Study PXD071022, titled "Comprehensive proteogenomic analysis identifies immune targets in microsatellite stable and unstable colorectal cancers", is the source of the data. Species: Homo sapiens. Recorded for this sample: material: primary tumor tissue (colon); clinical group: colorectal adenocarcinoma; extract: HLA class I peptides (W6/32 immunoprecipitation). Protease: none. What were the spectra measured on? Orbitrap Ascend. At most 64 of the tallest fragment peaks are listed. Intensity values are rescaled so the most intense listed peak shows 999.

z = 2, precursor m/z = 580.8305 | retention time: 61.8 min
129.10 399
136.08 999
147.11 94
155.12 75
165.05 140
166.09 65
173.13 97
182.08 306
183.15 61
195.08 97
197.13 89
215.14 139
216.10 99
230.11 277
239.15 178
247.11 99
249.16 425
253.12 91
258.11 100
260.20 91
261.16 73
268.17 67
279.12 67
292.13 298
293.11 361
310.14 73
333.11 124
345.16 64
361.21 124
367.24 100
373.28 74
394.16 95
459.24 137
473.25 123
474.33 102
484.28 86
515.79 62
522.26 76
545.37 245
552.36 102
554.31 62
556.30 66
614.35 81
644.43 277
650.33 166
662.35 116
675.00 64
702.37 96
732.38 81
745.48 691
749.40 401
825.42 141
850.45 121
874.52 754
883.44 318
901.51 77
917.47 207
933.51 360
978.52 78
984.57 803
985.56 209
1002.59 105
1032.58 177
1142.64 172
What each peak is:
y1-18: 129.10
y1: 147.11
y2: 260.20
y3: 373.28
y4: 474.33
y5: 545.37
y6: 644.43
y7: 745.48
y8: 874.52
y9-18: 984.57
y9-17: 985.56
y9: 1002.59
Rank 1: ASQETVATILK 99%
Modifications: none
Monoisotopic mass: 1159.6449 Da
Precursor error: +1.4 ppm
Share of listed intensity explained: 32%
Bonds covered: 9 of 10
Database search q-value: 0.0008
Measured neutral mass: 1159.646 Da
Residues the ladder does not order: A1-S2
Probable second peptide in the scan: YLKNMVTQY, charge 2, m/z 580.30; its peaks: y1 182.08, y2 310.14, b5 650.33, b6 749.40, b7 850.45, y7 883.44